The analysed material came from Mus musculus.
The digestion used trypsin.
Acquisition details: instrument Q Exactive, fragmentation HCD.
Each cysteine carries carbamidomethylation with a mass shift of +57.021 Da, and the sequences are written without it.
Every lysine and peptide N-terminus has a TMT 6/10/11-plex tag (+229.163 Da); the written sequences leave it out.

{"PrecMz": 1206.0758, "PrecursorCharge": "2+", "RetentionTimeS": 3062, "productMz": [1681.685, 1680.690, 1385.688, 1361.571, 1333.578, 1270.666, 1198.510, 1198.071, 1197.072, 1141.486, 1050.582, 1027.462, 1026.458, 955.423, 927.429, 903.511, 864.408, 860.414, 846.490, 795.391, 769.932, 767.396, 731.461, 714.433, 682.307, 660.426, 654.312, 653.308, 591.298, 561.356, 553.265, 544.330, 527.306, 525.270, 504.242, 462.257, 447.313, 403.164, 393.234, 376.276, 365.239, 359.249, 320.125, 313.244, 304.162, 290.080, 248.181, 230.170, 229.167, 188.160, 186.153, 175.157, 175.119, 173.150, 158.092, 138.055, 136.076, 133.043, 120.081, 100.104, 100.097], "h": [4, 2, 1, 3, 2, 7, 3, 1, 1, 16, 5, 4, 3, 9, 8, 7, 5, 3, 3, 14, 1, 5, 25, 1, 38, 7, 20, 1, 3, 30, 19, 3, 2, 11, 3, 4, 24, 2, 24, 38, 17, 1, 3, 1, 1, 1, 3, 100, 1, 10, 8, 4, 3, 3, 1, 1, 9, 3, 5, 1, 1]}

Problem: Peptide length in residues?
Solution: 17 residues long.

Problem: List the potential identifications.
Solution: YCELCADGYFGDAVNAK
Probability correct: 0.99

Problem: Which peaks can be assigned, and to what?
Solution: 230.170 -> whole tag, 682.307 -> b3, 376.276 -> y1, 561.356 -> y3, 731.461 -> y5, 393.234 -> b1, 447.313 -> y2, 654.312 -> a3, 553.265 -> b2, 365.239 -> a1, 1141.486 -> b7, 795.391 -> b4, 525.270 -> a2, 955.423 -> b5, 136.076 -> Y immonium, 927.429 -> a5, 1270.666 -> y10, 903.511 -> y7, 660.426 -> y4, 767.396 -> a4, 1050.582 -> y8, 120.081 -> F immonium, 1027.462 -> b6+i, 1681.685 -> b12+i, 846.490 -> y6, 1361.571 -> b9, 1026.458 -> b6, 320.125 -> int. FGD, 1198.510 -> b8, 133.043 -> C(cam) immonium, 544.330 -> y3-17, 1333.578 -> a9, 403.164 -> int. CEL, 1680.690 -> b12, 359.249 -> y1-17, 290.080 -> int. CE, 1385.688 -> y11, 714.433 -> y5-17, 1197.072 -> precursor-18(2+)